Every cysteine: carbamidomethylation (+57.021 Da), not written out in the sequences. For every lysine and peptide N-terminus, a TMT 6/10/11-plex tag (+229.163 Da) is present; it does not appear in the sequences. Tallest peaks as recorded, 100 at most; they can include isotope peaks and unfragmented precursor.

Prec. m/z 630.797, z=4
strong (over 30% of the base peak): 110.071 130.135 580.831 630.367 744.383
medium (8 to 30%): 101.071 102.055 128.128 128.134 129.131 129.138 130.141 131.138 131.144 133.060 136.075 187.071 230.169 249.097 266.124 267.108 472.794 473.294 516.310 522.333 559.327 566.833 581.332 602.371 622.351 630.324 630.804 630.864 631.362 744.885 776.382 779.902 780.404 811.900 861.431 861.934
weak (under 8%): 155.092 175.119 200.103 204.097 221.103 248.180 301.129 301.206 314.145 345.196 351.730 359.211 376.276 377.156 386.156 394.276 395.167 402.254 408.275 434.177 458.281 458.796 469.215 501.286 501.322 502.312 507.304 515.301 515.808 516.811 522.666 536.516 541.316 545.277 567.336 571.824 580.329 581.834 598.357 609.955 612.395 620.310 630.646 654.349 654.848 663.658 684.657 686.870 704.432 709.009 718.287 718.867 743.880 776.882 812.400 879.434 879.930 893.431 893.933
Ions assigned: 133.060 y1 +N; 204.097 y2 +A; 469.215 y4 +HQ; 345.196 b1 +D; 351.730 b2²⁺ +K; 408.275 b3²⁺ +L; 472.794 b4²⁺ +E; 516.310 b5²⁺ +S; 580.831 b6²⁺ +E; 654.349 b7²⁺ +M[+15.9949]; 718.867 b8²⁺ +E; 776.382 b9²⁺ +D; 811.900 b10²⁺ +A; 893.431 b11²⁺ +Y; 684.657 b13³⁺ +HE; 187.071 y2-NH3; 314.145 y3-H2O; 718.287 y6-NH3; 507.304 b5-H2O²⁺; 571.824 b6-H2O²⁺; 200.103 internal QA; 249.097 internal HE-H2O; 266.124 internal HQ; 267.108 internal HE; 301.129 internal YH; 377.156 internal EHQ-H2O; 395.167 internal EHQ; 101.071 Q immonium; 102.055 E immonium; 110.071 H immonium; 136.075 Y immonium; 230.169 intact tag; 128.128 tag reporter; 128.134 tag reporter; 129.131 tag reporter; 129.138 tag reporter; 130.135 tag reporter; 130.141 tag reporter; 131.138 tag reporter; 131.144 tag reporter; 473.294 b4²⁺ M+1; 516.811 b5²⁺ M+1; 581.332 b6²⁺ M+1; 581.834 b6²⁺ M+2; 654.848 b7²⁺ M+1; 776.882 b9²⁺ M+1; 812.400 b10²⁺ M+1; 893.933 b11²⁺ M+1
Candidates:
1) DKLESEM[+15.9949]EDAYHEHQAN (very strong)
Modified residues: oxidation on M7
Elemental formula: C100[13C]8H164N26[15N]2O39S
Matched intensity: 62%
Bonds covered: 14 of 16
Protein match: Splicing factor, proline- and glutamine-rich (SFPQ, P23246)
Protein positions: 517-533
Precursor neutral mass: 2519.159 Da

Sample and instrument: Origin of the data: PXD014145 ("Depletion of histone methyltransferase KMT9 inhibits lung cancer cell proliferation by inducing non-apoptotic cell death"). Sample organism: Homo sapiens. The sample: strain: A549; material: cells; time: 3 days after transfection; medium: DMEM with 10% fetal calf serum; mixed conditions: siControl and siKMT9alpha knock-down, 4 replicates each. The peptides come from proteins digested with trypsin. Spectra from Q Exactive, fragmentation method HCD.